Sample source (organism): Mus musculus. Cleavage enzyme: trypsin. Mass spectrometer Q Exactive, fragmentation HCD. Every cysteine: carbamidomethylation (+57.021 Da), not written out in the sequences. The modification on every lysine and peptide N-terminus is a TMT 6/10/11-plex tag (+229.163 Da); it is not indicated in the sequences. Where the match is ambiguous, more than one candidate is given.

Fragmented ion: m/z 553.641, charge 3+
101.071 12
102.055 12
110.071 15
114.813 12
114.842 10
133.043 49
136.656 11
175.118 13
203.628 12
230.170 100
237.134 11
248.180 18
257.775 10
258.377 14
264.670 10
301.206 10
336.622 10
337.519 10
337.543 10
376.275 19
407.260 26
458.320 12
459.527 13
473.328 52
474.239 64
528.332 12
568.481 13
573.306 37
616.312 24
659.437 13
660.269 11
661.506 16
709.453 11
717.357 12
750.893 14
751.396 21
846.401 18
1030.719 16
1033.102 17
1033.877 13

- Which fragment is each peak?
  230.170 = whole tag, 473.328 = y(2), 407.260 = y(5) 2+, 616.312 = b(4), 376.275 = y(1), 846.401 = b(6), 717.357 = b(5), 102.055 = immonium E, 709.453 = y(4)-NH3, 301.206 = b(1)

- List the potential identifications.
  AEGETESPRPK [confident]